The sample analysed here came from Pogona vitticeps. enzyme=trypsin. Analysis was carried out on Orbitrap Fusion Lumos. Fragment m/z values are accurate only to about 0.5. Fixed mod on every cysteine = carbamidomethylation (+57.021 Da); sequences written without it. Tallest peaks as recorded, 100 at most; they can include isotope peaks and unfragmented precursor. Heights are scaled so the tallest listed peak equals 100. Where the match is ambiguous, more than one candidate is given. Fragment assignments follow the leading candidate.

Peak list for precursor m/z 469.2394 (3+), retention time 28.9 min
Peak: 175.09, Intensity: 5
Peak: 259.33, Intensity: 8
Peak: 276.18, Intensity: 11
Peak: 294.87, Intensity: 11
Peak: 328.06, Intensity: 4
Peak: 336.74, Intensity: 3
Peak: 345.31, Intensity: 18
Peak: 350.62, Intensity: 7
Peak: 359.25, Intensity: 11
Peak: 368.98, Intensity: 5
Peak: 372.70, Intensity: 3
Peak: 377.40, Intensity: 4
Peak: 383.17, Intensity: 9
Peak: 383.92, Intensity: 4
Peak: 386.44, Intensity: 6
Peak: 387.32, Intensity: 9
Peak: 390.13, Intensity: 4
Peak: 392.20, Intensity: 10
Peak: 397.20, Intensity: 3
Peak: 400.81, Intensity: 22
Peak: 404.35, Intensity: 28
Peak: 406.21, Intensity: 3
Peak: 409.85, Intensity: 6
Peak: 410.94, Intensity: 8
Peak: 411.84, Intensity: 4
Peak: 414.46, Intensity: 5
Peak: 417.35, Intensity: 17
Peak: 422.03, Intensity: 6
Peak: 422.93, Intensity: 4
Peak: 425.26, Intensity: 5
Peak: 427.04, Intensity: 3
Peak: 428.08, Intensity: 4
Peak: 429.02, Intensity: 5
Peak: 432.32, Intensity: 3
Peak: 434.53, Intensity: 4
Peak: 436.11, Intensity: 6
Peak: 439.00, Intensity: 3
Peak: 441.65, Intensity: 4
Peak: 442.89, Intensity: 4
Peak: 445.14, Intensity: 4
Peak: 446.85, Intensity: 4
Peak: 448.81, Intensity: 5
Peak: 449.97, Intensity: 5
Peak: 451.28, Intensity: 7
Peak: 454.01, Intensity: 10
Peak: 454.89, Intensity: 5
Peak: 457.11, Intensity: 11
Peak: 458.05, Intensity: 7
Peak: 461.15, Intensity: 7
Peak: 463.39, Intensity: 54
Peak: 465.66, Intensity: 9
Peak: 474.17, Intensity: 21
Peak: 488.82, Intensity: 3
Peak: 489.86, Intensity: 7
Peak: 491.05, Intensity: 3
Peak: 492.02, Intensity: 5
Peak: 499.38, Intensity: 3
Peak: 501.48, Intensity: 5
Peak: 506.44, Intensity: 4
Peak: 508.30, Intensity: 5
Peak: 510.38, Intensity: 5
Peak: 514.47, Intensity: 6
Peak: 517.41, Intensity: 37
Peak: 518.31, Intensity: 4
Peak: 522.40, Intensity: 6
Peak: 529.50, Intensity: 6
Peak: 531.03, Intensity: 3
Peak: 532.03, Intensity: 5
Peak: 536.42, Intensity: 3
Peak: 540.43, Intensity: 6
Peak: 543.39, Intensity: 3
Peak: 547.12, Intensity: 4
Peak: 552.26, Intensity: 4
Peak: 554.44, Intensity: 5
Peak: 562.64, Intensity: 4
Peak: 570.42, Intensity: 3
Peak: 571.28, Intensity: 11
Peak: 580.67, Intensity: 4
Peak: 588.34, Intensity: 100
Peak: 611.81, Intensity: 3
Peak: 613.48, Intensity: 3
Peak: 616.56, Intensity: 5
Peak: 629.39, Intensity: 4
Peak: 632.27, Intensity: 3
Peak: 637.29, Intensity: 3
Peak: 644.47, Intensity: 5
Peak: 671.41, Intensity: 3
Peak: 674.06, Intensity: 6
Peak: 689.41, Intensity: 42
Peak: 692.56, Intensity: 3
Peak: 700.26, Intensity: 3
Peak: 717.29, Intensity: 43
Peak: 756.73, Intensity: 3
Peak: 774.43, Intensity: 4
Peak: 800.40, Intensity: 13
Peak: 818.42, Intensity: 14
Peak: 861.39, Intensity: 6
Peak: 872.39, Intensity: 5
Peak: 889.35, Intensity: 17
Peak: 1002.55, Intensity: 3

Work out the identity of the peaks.
175.09 is y1 | 276.18 is y2 | 404.35 is y3 | 517.41 is y4 | 689.41 is y6 | 345.31 is y6++ | 417.35 is y11+++ | 474.17 is b4 | 717.29 is b6 | 889.35 is b8 | 1002.55 is b9 | 387.32 is y3-NH3 | 457.11 is b4-NH3 | 294.87 is b5++ or y5++ | 359.25 is b3 or b6++ | 400.81 is b7-H2O++ or y7-H2O++ | 571.28 is b5-NH3 or y5-NH3 | 588.34 is y5 or b5 | 800.40 is b7-H2O or y7-H2O | 818.42 is y7 or b7 | 463.39 is prec-H2O+++ | 518.31 is y4 isotope

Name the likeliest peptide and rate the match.
RSDDNETALKTR
Estimated confidence: firm

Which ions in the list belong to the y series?
y1, y2, y3, y4, y6 and y11.

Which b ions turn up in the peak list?
b4, b6, b8 and b9.

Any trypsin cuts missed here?
The count is 2, after R1 and K10.